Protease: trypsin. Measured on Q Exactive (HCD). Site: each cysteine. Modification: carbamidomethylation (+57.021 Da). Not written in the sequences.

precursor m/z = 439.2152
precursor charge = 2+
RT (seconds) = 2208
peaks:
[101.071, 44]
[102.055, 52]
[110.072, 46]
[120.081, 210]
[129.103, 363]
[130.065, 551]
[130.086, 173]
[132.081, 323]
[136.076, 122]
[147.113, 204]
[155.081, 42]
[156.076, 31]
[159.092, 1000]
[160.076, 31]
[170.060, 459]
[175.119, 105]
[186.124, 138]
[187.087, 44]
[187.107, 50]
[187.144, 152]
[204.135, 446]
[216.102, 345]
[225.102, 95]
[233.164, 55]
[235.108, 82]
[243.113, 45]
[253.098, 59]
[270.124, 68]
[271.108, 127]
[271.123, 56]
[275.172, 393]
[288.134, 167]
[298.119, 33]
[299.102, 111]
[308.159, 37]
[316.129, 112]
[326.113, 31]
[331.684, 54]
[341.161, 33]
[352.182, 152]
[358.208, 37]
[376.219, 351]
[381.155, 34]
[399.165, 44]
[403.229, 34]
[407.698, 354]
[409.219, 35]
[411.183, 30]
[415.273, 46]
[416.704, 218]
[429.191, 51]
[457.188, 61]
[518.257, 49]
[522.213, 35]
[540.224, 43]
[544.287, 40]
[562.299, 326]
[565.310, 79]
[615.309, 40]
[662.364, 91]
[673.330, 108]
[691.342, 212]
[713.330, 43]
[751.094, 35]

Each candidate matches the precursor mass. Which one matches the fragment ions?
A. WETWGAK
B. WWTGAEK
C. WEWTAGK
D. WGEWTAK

C: WEWTAGK. Matching the b and y ions to the spectrum gives 5 for A, 2 for B, 7 for C and 2 for D.

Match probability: 99%
Assignments:
imm. E	102.055
y1-H2O	129.103
y1-NH3	130.086
y1	147.113
imm. W	159.092
y2-H2O	186.124
y2-NH3	187.107
y2	204.135
y3	275.172
a2	288.134
b2-H2O	298.119
b2	316.129
y4-H2O	358.208
y4	376.219
y5-H2O	544.287
y5	562.299
y6-H2O	673.330
y6	691.342